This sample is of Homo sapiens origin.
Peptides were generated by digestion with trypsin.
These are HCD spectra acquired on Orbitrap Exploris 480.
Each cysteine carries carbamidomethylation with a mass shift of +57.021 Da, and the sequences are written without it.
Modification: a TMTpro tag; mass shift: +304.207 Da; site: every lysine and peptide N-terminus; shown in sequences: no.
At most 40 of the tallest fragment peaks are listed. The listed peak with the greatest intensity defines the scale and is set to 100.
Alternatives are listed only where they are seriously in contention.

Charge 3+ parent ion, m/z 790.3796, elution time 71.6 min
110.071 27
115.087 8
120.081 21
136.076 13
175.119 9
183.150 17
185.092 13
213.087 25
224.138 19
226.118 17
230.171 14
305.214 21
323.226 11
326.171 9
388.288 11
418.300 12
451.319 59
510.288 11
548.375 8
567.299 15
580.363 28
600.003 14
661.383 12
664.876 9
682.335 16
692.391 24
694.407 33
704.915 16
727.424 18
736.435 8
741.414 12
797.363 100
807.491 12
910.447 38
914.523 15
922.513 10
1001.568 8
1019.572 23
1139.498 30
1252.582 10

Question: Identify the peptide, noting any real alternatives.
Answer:
* DFDDLCS[+79.9663]LPDLNEK: 0.99

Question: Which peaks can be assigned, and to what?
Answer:
- 451.319: y(1)
- 580.363: y(2)
- 694.407: y(3)
- 807.491: y(4)
- 922.513: y(5)
- 1019.572: y(6)
- 510.288: y(6)++
- 682.335: b(3)
- 797.363: b(4)
- 910.447: b(5)
- 1001.568: y(6)-H2O
- 1139.498: b(7)-H3PO4
- 1252.582: b(8)-H3PO4
- 185.092: internal PD-CO
- 213.087: internal PD
- 326.171: internal LPD
- 120.081: imm F
- 305.214: tag ion